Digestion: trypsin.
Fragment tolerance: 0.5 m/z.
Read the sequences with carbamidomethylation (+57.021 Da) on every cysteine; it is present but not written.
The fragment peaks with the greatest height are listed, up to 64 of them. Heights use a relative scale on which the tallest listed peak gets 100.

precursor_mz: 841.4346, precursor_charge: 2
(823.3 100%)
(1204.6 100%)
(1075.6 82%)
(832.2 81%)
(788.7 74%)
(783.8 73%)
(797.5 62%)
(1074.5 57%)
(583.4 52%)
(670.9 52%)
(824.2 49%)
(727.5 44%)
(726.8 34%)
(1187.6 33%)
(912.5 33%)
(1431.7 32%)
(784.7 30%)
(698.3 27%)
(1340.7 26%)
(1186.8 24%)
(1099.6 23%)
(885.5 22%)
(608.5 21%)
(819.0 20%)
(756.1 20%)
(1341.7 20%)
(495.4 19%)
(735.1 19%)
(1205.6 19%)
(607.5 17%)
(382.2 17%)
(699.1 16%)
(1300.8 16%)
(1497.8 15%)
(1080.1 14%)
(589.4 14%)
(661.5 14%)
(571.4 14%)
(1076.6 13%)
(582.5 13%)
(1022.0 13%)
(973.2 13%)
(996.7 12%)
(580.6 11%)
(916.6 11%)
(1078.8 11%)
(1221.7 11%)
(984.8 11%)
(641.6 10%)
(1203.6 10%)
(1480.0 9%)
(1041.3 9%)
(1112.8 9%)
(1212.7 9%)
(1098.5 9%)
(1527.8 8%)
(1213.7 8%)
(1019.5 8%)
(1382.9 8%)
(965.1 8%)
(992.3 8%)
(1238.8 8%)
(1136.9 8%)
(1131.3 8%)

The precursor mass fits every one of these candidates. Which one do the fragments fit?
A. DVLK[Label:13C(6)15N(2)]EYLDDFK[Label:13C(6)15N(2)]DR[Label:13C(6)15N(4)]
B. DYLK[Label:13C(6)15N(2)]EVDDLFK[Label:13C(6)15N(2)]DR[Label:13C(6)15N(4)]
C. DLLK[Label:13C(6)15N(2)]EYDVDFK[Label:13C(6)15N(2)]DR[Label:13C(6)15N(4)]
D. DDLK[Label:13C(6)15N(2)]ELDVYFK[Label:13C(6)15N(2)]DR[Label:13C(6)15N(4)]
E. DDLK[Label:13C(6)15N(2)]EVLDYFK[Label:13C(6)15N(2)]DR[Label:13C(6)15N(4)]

Pick C, DLLK[Label:13C(6)15N(2)]EYDVDFK[Label:13C(6)15N(2)]DR[Label:13C(6)15N(4)].

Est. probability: 99%
Identified fragments: 583.4 y4 | 698.3 y5 | 797.5 y6 | 912.5 y7 | 1075.6 y8 | 1204.6 y9 | 1340.7 y10 | 670.9 y10^2+ | 727.5 y11^2+ | 783.8 y12^2+ | 607.5 b5 | 885.5 b7 | 1099.6 b9 | 1382.9 b11 | 1497.8 b12 | 589.4 b5-H2O | 832.2 precursor-H2O^2+ | 699.1 y5 isotope | 1076.6 y8 isotope | 1205.6 y9 isotope | 1341.7 y10 isotope